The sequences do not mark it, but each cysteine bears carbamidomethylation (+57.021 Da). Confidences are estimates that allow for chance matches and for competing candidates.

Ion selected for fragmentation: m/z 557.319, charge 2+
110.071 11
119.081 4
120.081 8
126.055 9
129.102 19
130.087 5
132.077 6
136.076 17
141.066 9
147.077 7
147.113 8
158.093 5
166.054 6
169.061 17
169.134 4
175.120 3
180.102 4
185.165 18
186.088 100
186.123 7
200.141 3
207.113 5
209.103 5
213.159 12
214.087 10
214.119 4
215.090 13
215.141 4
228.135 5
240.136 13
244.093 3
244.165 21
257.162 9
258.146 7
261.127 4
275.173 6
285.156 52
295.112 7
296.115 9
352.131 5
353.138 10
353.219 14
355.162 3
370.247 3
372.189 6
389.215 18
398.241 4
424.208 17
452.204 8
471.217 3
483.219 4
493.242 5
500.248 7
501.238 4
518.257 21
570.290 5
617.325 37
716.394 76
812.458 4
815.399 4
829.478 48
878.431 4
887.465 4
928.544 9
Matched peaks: 186.088 [b2], 716.394 [y6], 285.156 [b3], 829.478 [y7], 617.325 [y5], 518.257 [y4], 129.102 [y1-H2O], 389.215 [y3], 185.165 [VI-CO internal], 169.061 [b2-NH3], 213.159 [VI internal], 928.544 [y8], 257.162 [a3], 147.113 [y1], 186.123 [NV-CO internal], 258.146 [y2-NH3], 500.248 [y4-H2O], 275.173 [y2], 372.189 [y3-NH3], 130.087 [y1-NH3], 158.093 [a2], 214.119 [NV internal], 398.241 [b4], 812.458 [y7-NH3], 471.217 [VENQ internal], 244.093 [EN internal], 370.247 [a4]
Interpretation: ANVIVVENQK 99%
Share of listed intensity explained: 65% | Bond coverage: 8 of 9 | Precursor neutral mass: 1112.623 Da | Order not fixed by the main ion series: A1-N2

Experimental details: The analysed material came from Danio rerio. Sample details: material: gut; genotype: wild type. Protease for the digest: trypsin. Mass spectrometer Orbitrap Exploris 480, fragmentation HCD.